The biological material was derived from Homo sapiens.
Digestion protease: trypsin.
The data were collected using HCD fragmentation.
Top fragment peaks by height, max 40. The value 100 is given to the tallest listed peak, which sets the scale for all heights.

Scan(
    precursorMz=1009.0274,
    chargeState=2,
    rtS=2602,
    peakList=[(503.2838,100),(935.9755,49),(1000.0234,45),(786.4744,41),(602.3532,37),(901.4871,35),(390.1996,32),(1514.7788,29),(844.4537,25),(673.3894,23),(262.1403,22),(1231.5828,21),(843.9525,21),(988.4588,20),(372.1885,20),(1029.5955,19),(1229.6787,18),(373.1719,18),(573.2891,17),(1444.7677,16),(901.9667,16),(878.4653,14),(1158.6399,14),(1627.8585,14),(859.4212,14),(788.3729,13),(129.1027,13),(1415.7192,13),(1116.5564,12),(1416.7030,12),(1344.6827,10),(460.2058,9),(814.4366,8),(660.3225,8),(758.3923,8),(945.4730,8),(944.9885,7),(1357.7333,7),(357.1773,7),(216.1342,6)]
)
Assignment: SKDELSQAEKDLAVLQDK
Probability correct: 98%
Modified residues: none; Elemental formula: C85H145N23O33; Calculated mass: 2016.0375 Da; Precursor mass error: +1.4 ppm; Share of listed intensity explained: 85%; Cleavages seen: 16 of 17; Protein: Disabled homolog 2-interacting protein (DAB2IP, Q5VWQ8); Position in protein: 1031-1048; Species: Homo sapiens; Observed mass: 2016.040 Da; Residues whose order the peaks leave open: S1-K2
Fragment assignments: [(129.1027, "y1-H2O"), (216.1342, "b2"), (262.1403, "y2"), (357.1773, "internal LQD"), (372.1885, "y3-H2O"), (373.1719, "y3-NH3"), (390.1996, "y3"), (460.2058, "b4"), (503.2838, "y4"), (573.2891, "b5"), (602.3532, "y5"), (660.3225, "b6"), (673.3894, "y6"), (786.4744, "y7"), (814.4366, "b15²⁺"), (843.9525, "y15²⁺"), (844.4537, "y15²⁺ M+1"), (859.4212, "b8"), (878.4653, "b16²⁺"), (935.9755, "b17²⁺"), (988.4588, "b9"), (1000.0234, "p-H2O²⁺"), (1029.5955, "y9"), (1116.5564, "b10"), (1158.6399, "y10"), (1229.6787, "y11"), (1231.5828, "b11"), (1357.7333, "y12"), (1444.7677, "y13"), (1514.7788, "b14"), (1627.8585, "b15")]